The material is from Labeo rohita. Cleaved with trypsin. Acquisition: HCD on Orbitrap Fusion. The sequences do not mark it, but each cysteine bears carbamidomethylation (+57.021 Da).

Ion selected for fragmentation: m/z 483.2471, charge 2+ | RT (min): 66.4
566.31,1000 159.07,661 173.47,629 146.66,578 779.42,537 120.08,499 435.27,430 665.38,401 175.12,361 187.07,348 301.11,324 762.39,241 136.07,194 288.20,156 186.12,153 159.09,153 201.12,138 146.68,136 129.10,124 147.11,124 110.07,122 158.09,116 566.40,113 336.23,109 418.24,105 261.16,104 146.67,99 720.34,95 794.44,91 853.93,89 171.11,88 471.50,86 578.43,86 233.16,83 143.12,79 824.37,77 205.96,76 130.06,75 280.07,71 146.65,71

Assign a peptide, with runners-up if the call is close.
DANVMFLR 0.99

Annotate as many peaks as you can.
y1: 175.12
y2: 288.20
y3: 435.27
y4: 566.31
y5: 665.38
y6: 779.42
b2: 187.07
b3: 301.11
y1-NH3: 158.09
y3-NH3: 418.24
y6-NH3: 762.39
a2: 159.07
int FL-CO: 233.16
int FL: 261.16
immonium F: 120.08

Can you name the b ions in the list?
b2 and b3.

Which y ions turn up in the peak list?
y1, y2, y3, y4, y5 and y6.